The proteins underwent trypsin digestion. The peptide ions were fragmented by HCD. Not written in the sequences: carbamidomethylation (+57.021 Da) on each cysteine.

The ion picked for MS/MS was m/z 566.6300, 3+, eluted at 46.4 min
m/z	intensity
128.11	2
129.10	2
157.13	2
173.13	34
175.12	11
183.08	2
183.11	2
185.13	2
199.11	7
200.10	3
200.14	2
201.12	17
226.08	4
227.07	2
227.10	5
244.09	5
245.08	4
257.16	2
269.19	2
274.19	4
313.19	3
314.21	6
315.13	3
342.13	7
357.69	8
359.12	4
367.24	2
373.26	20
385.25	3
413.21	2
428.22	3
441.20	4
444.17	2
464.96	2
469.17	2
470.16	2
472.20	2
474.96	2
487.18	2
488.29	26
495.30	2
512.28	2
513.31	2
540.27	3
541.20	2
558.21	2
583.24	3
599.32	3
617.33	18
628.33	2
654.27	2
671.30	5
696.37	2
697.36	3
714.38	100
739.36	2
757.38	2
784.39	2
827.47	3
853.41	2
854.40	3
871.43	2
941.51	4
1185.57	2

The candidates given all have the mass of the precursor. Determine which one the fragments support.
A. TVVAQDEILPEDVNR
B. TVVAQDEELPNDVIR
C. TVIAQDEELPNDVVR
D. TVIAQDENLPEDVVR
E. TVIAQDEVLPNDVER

Candidate D: TVIAQDENLPEDVVR. Count the b and y ions that match: 2 for A, 2 for B, 12 for C, 17 for D and 9 for E.

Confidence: high
Ion assignments:
| m/z | ion |
|---|---|
| 157.13 | internal IA-CO |
| 173.13 | a2 |
| 175.12 | y1 |
| 183.11 | b2-H2O |
| 185.13 | internal IA |
| 199.11 | internal PE-CO |
| 200.10 | internal AQ |
| 201.12 | b2 |
| 227.07 | internal DE-H2O |
| 227.10 | internal PE |
| 244.09 | internal QD |
| 245.08 | internal DE |
| 257.16 | y2-NH3 |
| 274.19 | y2 |
| 313.19 | internal IAQ |
| 314.21 | b3 |
| 315.13 | internal AQD |
| 342.13 | internal PED |
| 357.69 | y6²⁺ |
| 359.12 | internal DEN |
| 367.24 | b4-H2O |
| 373.26 | y3 |
| 385.25 | b4 |
| 428.22 | internal IAQD |
| 441.20 | internal PEDV |
| 472.20 | internal DENL |
| 487.18 | internal QDEN |
| 488.29 | y4 |
| 495.30 | b5-H2O |
| 513.31 | b5 |
| 599.32 | y5-H2O |
| 617.33 | y5 |
| 628.33 | b6 |
| 696.37 | y6-H2O |
| 697.36 | y6-NH3 |
| 714.38 | y6 |
| 739.36 | b7-H2O |
| 757.38 | b7 |
| 827.47 | y7 |
| 853.41 | b8-H2O |
| 854.40 | b8-NH3 |
| 871.43 | b8 |
| 941.51 | y8 |
| 1185.57 | y10 |